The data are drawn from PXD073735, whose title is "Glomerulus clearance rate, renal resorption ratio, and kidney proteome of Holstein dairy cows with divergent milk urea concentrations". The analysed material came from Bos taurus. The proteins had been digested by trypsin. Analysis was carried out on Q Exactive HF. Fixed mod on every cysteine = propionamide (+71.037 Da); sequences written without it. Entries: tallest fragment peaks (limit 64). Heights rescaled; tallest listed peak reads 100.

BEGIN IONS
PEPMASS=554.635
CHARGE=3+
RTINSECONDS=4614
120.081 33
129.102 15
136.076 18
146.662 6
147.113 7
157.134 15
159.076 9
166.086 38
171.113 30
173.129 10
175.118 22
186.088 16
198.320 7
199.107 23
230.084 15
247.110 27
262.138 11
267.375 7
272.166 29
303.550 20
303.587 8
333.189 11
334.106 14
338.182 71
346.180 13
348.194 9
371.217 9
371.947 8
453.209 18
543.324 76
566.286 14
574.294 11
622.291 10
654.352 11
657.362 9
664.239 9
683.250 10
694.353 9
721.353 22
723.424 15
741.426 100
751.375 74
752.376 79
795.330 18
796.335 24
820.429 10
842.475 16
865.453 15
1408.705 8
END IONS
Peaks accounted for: 120.081 (immonium F), 175.118 (y1+), 247.110 (b2+), 272.166 (y5++), 333.189 (y3+), 346.180 (b3+), 348.194 (int. FVT), 371.217 (y7++), 543.324 (y5+), 574.294 (b5+), 657.362 (b6-CH4SO+), 721.353 (b6+), 723.424 (y7-H2O+), 741.426 (y7+), 820.429 (b7+), 842.475 (y8+)
Top candidate: VM[Oxidation]VLDFVTPTPLGTR
P(correct): 99%
Lower-ranked matches: none close
Mods: oxidation on M2
Calculated monoisotopic mass: 1660.8858 Da
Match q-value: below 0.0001
Protein: Thioredoxin reductase 1, cytoplasmic (TXNRD1, O62768)
Residues: 38-52
Protein's organism: Bos taurus
Measured neutral mass: 1660.883 Da
Likely also present: DAM[Oxidation]FSNLIGQLDYR [z=3] - 334.106 (b3+), 338.182 (y2+), 453.209 (y3+), 694.353 (y5+), 751.375 (y6+), 795.330 (b7+)